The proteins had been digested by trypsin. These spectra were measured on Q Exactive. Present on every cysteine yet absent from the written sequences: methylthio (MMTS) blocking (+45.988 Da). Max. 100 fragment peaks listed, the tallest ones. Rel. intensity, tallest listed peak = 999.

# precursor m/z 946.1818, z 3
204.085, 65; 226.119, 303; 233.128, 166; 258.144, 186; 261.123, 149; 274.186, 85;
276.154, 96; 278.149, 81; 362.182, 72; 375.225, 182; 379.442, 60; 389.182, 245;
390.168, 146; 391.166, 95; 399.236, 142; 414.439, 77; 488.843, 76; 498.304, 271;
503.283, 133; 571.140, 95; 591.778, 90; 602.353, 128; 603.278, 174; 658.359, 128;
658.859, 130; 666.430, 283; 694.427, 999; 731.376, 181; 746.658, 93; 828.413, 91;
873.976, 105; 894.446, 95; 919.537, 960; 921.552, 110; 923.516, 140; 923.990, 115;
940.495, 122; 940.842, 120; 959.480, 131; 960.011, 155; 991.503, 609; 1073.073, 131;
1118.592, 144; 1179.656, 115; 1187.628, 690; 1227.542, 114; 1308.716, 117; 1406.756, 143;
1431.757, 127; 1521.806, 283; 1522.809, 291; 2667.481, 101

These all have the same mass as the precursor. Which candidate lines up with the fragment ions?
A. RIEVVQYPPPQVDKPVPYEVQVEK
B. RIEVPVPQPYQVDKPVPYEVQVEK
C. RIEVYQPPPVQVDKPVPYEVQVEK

B, that is, RIEVPVPQPYQVDKPVPYEVQVEK. b and y ions matched in the spectrum: 15 for A, 17 for B and 15 for C.

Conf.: 99%
Marked peaks: int. PQ = 226.12, int. PY-28 = 233.13, y2-18 = 258.14, int. PY = 261.12, y2 = 276.15, y3 = 375.23, int. QPY = 389.18, int. PYE = 390.17, b3 = 399.24, b4 = 498.30, y4 = 503.28, y5 = 602.35, int. PYQVD = 603.28, y11^2+ = 658.36, y11^2+ iso1 = 658.86, a6 = 666.43, b6 = 694.43, int. PYQVDK = 731.38, b15^2+ = 873.98, y7 = 894.45, b8 = 919.54, b16^2+ = 923.52, precursor-17^3+ = 940.50, y8 = 991.50, b10 = 1179.66, y10 = 1187.63, b12 = 1406.76, b13 = 1521.81, b13 iso1 = 1522.81